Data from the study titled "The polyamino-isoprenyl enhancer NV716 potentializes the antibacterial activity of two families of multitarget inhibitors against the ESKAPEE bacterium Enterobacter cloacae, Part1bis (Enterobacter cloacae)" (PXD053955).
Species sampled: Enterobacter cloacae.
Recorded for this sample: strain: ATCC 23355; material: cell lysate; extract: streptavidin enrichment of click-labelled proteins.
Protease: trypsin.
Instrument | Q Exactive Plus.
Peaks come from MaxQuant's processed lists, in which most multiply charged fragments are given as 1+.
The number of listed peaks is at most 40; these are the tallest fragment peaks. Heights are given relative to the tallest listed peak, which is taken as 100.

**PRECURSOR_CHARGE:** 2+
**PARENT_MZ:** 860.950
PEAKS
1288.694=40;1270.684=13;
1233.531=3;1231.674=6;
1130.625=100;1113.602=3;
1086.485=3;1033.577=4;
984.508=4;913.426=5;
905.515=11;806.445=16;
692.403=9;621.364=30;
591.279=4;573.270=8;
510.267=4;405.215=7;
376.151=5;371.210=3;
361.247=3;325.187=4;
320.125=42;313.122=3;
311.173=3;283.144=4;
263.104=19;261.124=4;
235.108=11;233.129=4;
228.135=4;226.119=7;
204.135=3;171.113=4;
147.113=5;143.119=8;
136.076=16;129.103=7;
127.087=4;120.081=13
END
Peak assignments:
y1: 147.113
y3: 361.247
y5: 621.364
y6: 692.403
y7: 806.445
y8: 905.515
y9: 1033.577
y10: 1130.625
y11: 1231.674
y12: 1288.694
b2: 263.104
b3: 320.125
b6: 591.279
y1-H2O: 129.103
y10-NH3: 1113.602
y12-H2O: 1270.684
b6-H2O: 573.270
a2: 235.108
int(GI-CO): 143.119
int(GI): 171.113
int(PQ): 226.119
int(QV): 228.135
int(PY-CO): 233.129
int(PY): 261.124
int(PQV): 325.187
int(PQVNA): 510.267
immonium F: 120.081
immonium Y: 136.076
Sequence: DFGIGTPQVNAPYTLK
How sure: almost certain, 99%
Lower-ranked matches: none
Modifications: none
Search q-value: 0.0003
Protein: 3-hydroxy-5-phosphonooxypentane-2,4-dione thiolase (lsrF, A0A7H8UDP2)
Residues: 12-27
Organism: Enterobacter cloacae
Observed mass: 1719.885 Da